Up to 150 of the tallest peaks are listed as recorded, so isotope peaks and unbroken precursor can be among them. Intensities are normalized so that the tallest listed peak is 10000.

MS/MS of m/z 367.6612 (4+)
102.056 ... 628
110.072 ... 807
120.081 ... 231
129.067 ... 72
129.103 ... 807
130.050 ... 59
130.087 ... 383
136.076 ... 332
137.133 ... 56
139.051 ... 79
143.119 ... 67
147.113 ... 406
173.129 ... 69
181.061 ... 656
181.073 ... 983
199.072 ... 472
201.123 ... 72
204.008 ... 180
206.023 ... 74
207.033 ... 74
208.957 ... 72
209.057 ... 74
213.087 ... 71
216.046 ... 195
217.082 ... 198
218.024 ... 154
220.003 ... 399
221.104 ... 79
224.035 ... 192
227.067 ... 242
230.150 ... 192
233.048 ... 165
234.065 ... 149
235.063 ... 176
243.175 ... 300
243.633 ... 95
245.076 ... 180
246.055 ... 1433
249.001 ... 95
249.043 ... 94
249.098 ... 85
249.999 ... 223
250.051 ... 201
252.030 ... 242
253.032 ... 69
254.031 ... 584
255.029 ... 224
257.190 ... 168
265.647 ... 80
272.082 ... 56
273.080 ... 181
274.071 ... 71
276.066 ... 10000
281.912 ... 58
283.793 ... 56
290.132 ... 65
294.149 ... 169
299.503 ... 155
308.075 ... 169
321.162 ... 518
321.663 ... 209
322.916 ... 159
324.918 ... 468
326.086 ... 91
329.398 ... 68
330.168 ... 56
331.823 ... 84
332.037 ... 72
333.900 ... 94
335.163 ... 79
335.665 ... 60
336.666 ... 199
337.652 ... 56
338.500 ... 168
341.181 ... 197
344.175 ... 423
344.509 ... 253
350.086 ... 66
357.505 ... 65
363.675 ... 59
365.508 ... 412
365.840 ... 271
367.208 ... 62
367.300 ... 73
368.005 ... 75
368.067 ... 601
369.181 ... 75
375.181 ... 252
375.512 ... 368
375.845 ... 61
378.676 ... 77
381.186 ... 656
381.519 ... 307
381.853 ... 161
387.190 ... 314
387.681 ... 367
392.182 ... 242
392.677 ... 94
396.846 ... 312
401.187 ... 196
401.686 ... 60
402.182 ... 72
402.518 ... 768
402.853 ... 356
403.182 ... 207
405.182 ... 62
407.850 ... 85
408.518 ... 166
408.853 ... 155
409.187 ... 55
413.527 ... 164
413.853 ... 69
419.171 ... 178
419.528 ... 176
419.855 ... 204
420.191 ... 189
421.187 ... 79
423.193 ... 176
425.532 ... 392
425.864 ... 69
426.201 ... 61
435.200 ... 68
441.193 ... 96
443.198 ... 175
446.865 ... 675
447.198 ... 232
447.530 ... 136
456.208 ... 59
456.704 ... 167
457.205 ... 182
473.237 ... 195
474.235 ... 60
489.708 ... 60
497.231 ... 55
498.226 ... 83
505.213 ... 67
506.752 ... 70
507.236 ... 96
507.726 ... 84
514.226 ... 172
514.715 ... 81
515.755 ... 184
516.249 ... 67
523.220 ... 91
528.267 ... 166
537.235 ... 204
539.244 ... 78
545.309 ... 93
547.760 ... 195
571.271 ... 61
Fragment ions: [(147.113, "y1"), (294.149, "y2"), (423.193, "y3"), (537.235, "y4"), (337.652, "y5++"), (497.231, "y7++"), (331.823, "y7+++"), (547.760, "y8++"), (365.508, "y8+++"), (408.518, "y9+++"), (446.865, "y10+++"), (245.076, "b2"), (523.220, "b8++"), (129.103, "y1-H2O"), (130.087, "y1-NH3"), (230.150, "y2-CH4SO"), (405.182, "y3-H2O"), (473.237, "y4-CH4SO"), (515.755, "y8-CH4SO++"), (539.244, "y8-NH3++"), (227.067, "b2-H2O"), (102.056, "a1"), (217.082, "a2"), (110.072, "imm H"), (136.076, "imm Y"), (365.840, "y8+++ 13C"), (408.853, "y9+++ 13C"), (409.187, "y9+++ 13C2"), (447.198, "y10+++ 13C"), (447.530, "y10+++ 13C2")]
Top candidate: EDETRYHNEM[+15.9949]K
Match confidence: secure
Chemical formula: C59H90N18O24S; Monoisotopic mass: 1466.6096 Da; Intensity explained: 20%; Backbone bonds with an ion: 9 of 10; Taxon: Homo sapiens; Residues the ladder does not order: R5-Y6

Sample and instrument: The sample was sourced from Homo sapiens. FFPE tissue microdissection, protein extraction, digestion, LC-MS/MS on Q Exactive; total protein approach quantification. Conditions of this sample: material: colorectal tissue, microdissected cells (FFPE); clinical group: adenoma. The digesting enzyme was trypsin. These are HCD spectra.